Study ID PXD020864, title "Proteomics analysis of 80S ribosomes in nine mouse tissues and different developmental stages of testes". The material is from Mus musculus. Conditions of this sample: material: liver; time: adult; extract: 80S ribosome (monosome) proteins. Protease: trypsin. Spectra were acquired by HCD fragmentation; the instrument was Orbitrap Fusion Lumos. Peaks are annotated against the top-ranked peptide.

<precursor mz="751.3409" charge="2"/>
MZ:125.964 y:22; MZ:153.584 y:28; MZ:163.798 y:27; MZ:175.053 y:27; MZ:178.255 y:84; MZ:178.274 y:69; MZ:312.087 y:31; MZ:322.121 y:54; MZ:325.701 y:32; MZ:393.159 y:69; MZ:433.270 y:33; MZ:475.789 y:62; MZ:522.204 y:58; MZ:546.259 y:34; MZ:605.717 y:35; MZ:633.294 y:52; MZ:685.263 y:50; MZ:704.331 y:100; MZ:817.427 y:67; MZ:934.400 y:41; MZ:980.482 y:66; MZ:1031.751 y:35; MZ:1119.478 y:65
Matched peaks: y4 (546.259); y5 +S (633.294); y6 +A (704.331); y7 +L (817.427); y8 +Y (980.482); b1 +[+43.0058]-M (175.053); b2 +F (322.121); b3 +A (393.159); b4 +E (522.204); b5 +Y (685.263)
Peptide matches:
* [+43.0058]-MFAEYLASENQR	fairly high
Formula: C64H96N18O22S
Calculated mass: 1500.6667 Da
Precursor error: +0.3 ppm
Explained intensity: 50%
Backbone bonds with an ion: 8 of 11
Precursor neutral mass: 1500.667 Da
Order taken from the database: E9-R12